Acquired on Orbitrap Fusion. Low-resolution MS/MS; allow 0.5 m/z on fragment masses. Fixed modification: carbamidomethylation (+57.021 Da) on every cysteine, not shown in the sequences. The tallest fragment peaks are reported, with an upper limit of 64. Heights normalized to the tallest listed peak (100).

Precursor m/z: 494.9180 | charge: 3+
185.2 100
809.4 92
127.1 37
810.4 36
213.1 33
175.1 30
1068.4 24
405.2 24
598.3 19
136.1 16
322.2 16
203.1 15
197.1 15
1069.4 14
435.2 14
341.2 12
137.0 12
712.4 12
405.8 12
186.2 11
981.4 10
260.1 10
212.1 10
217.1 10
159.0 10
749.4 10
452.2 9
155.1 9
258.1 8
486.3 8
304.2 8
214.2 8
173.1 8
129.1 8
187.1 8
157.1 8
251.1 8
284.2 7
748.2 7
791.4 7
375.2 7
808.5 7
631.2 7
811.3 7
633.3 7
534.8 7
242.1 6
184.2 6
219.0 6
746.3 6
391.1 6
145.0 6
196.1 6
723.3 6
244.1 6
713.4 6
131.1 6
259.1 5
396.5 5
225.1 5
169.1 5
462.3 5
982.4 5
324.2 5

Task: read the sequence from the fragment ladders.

With a charge of 3+, the precursor at m/z 494.9180 amounts to 1481.732 Da as a neutral molecule.

y series, C-terminal residue first, counted from water plus a proton (19.018):
y? 185.2: +166.2 = residues not identified by this step
y? 322.2: +137.0 = H
y? 435.2: +113.0 = L/I
y? 598.3: +163.1 = Y
y? 712.4: +114.1 = N
y? 809.4: +97.0 = P
y? 981.4: +172.0 = tentatively A + T, or D + G, order unknown
y? 1068.4: +87.0 = S
Beyond the last y ion, up to the whole peptide (MH+): 414.3 = residues not identified by this step

b series (read from the N-terminus; start 1.007, a proton):
b2 213.1: +212.1 = tentatively D + P, or L/I + V, order unknown
b3 284.2: +71.1 = A

From b 284.2, y 1068.4 and the neutral mass: 131.1 = M

These steps get as far as {212.1}AMS{172.0}PNYLH{166.2}, leaving the gaps open. Read L as L or I.

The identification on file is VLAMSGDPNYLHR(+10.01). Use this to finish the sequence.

The gap of 212.1 is VL, calculated 212.152.
The gap of 172.0 is GD, calculated 172.048.
The gap of 166.2 is R(+10.01), calculated 166.109.
Total: 1481.732 Da calculated, 1481.732 Da from the precursor.

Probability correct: 99%
Peak labels: {"y1": 185.2, "y6": 809.4, "y6 isotope": 810.4, "b2": 213.1, "y9": 1068.4, "y6++": 405.2, "y4": 598.3, "imm Y": 136.1, "y2": 322.2, "y9 isotope": 1069.4, "y3": 435.2, "y5": 712.4, "y8": 981.4, "y2-H2O": 304.2, "b3": 284.2, "y9++": 534.8, "y5 isotope": 713.4, "y8 isotope": 982.4}